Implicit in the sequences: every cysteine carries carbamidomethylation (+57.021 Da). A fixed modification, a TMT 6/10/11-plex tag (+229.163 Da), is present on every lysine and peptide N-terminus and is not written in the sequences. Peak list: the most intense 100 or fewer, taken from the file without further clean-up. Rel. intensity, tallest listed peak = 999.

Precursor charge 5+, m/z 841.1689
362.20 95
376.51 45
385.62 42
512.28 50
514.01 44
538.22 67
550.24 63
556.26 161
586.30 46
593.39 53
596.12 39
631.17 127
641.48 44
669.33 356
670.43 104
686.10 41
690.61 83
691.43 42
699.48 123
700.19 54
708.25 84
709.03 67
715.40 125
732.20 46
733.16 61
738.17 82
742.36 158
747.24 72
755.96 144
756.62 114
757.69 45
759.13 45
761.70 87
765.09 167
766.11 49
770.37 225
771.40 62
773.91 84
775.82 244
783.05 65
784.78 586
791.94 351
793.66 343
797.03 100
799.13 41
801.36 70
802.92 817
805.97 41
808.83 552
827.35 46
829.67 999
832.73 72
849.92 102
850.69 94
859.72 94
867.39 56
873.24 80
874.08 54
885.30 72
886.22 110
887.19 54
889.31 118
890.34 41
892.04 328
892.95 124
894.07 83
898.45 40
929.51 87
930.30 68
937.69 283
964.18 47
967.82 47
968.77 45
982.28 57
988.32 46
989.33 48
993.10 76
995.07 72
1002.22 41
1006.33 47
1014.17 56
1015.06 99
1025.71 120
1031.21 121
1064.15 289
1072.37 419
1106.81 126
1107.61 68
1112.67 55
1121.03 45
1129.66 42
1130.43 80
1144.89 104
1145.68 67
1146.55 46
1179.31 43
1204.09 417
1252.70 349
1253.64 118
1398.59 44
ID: AGPTLTDENGDDLGLPPS[Phospho]PGDTSYYQDQVDDFHEAR - 0.95
Elemental formula: C174[13C]4H263N45[15N]O70P; Mass error: -4.6 ppm; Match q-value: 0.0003; Source protein: Something about silencing protein 10 (UTP3, Q9NQZ2); Organism: Homo sapiens; Neutral mass: 4200.808 Da; Residues whose order the peaks leave open: A1-T4, E8-N9, G10-L13, P17-S18, P19-Y24, Y25-Q28, D30-F32, H33-R36
Peak labels: y4 = 512.28, y7 = 889.31, y8 = 988.32, y12++ = 761.70, y18++ = 1072.37, y20++ = 1204.09, y21++ = 1252.70, y22+++ = 873.24, y23+++ = 892.04, y27+++ = 1025.71, y30+++ = 1144.89, b4 = 556.26, b5 = 669.33, b6 = 770.37, b7 = 885.30, b4-H2O = 538.22, b12-NH3 = 1398.59, a6 = 742.36, y20+++ or y21-H3PO4+++ = 802.92, b5 13C = 670.43, b6 13C = 771.40, y7 13C = 890.34

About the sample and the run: Organism(s): Homo sapiens. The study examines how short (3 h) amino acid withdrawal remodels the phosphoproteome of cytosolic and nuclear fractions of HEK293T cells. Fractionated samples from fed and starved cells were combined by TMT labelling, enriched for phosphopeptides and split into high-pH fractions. Conditions of this sample: strain: HEK293T; material: cells; extract: phosphopeptide enrichment (Fe-NTA); fraction: 4. Protease: trypsin. For these measurements the instrument was Orbitrap Fusion Lumos and fragmentation was done by CID. The fragment scans are low resolution (about ±0.5 m/z).